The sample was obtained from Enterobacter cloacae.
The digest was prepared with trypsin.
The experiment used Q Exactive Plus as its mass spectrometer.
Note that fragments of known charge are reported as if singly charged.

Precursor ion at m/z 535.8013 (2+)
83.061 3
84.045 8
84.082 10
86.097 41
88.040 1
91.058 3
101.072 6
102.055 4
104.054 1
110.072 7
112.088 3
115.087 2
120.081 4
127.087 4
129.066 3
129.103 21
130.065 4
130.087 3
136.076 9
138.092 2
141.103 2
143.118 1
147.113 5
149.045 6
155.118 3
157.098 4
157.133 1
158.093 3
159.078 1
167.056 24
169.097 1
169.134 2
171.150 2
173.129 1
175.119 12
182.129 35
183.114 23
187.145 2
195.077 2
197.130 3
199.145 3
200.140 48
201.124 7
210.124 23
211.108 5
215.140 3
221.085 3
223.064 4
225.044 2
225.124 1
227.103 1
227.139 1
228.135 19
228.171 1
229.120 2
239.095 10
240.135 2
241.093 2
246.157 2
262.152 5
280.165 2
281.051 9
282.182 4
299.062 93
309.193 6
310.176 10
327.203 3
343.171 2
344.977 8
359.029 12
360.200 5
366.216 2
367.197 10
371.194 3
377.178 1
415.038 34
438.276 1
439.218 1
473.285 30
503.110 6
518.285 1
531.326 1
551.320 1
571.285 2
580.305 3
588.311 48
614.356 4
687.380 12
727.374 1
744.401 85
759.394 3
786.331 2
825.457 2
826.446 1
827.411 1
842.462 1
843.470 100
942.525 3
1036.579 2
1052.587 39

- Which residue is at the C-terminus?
  Arginine, R.

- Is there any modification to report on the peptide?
  No modification to report.

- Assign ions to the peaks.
  y1 = 175.119 | y2 = 246.157 | y3 = 360.200 | y4 = 473.285 | y5 = 588.311 | y6 = 687.380 | y7 = 744.401 | y8 = 843.470 | b2 = 228.135 | b3 = 327.203 | y1-NH3 = 158.093 | y3-NH3 = 343.171 | y5-NH3 = 571.285 | y7-NH3 = 727.374 | y8-NH3 = 826.446 | b2-H2O = 210.124 | b2-NH3 = 211.108 | b3-H2O = 309.193 | b3-NH3 = 310.176 | b4-H2O = 366.216 | b4-NH3 = 367.197 | b6-H2O = 580.305 | a1 = 101.072 | a2 = 200.140 | VG-CO internal = 129.103 | VG internal = 157.098 | VV-CO internal = 171.150 | VV internal = 199.145 | DI-CO internal = 201.124 | DI internal = 229.120 | VGVD internal = 371.194 | Q-NH3 immonium = 84.045 | L/I immonium = 86.097 | D immonium = 88.040 | R-NH3 immonium = 112.088

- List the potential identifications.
  1. QVVGVDINAR: near certain, 99%

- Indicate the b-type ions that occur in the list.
  b2 and b3.

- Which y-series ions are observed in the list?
  y1, y2, y3, y4, y5, y6, y7 and y8.